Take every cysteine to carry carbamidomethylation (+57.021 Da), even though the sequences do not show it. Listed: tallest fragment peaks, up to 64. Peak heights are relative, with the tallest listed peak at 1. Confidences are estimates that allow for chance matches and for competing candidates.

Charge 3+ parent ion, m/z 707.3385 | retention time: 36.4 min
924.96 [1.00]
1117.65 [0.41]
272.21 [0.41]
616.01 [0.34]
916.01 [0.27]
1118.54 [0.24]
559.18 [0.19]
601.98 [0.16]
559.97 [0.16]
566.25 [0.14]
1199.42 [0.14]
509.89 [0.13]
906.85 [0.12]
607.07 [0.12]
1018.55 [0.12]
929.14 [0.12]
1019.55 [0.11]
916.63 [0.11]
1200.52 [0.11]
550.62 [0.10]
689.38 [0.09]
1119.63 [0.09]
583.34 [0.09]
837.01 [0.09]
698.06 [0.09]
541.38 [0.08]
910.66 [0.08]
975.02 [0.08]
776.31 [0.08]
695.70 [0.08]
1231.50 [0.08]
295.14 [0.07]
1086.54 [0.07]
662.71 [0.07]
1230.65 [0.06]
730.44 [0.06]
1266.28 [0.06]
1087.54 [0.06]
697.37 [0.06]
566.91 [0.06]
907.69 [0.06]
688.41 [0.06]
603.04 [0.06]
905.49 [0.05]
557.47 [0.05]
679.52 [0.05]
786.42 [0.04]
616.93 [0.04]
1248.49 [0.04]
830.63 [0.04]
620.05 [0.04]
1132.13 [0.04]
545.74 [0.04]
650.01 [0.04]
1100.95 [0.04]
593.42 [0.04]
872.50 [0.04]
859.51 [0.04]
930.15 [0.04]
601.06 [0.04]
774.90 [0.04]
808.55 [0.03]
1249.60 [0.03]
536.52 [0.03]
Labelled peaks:
ion	m/z
y2 +PR	272.21
y9++	566.25
y11++ +LN	679.52
y13++ +DV	786.42
y14++ +T	837.01
y15++ +M[Oxidation]	910.66
y16++ +E	975.02
b16++	924.96
b11-H2O	1248.49
b16-H2O++	916.01
b11-H2O isotope	1249.60
ID: GNEM[Oxidation]TDVLNEFPELKDPR
Reliability: confident, 99%
PTMs: oxidation on M4
Chemical formula: C90H142N24O33S
Bonds covered: 7 of 17
Source protein: V-type ATP synthase alpha chain (ntpA, A0A136WD36)
Neutral mass: 2118.994 Da

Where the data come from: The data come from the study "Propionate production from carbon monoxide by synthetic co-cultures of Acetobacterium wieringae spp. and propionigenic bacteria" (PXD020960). Species in the dataset: Acetobacterium wieringae and Anaerotignum neopropionicum DSM 3847. The study asks how a synthetic co-culture of the carboxydotrophic acetogen Acetobacterium wieringae strain JM and the propionigenic Anaerotignum neopropionicum converts carbon monoxide into propionate. Co-cultures grown on CO with acetate were sampled for proteomics at the acetogenic phase (day 4) and at later propionigenic phases (days 11 and 15); gel lanes were cut into slices and measured separately. Conditions of this sample: strain: Acetobacterium wieringae strain JM + Anaerotignum neopropionicum DSM 3847; material: cell pellet; treatment: carbon monoxide with 20 mM acetate; medium: basal medium with 1 mM formate, 0.1 g/L yeast extract, 20 mM acetate, CO/N2/CO2 (50:30:20) headspace; time: day 15; extract: SDS lysate, in-gel trypsin digest; fraction: gel slice 1. Digested with trypsin. Instrument used: LTQ Orbitrap. Fragmentation used: CID. Fragment tolerance: 0.5 m/z.